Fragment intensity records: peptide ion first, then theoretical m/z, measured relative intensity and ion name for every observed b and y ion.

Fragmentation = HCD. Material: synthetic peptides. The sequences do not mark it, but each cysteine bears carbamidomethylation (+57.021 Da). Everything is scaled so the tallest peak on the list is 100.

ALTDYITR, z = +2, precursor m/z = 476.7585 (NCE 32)
175.119 7 y1+
185.128 19 b2+
276.167 9 y2+
286.176 2 b3+
389.251 13 y3+
552.314 51 y4+
667.341 34 y5+
768.389 100 y6+
881.473 3 y7+

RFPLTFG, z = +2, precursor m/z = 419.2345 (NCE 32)
223.108 83 y2+
304.177 69 b2+
308.184 3 b5++
324.155 3 y3+
401.230 7 b3+
514.314 81 b4+
615.361 100 b5+

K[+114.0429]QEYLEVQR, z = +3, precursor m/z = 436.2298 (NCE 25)
175.119 9 y1+
201.627 5 y3++
250.627 2 b3++
266.148 1 y4++
303.178 22 y2+
322.690 5 y5++
332.158 2 b4++
371.204 8 b2+
388.701 2 b5++
402.246 62 y3+
404.222 1 y6++
453.222 2 b6++
500.246 24 b3+
531.289 100 y4+
644.373 23 y5+
663.310 60 b4+
776.394 16 b5+
807.436 4 y6+
905.436 7 b6+
936.479 2 y7+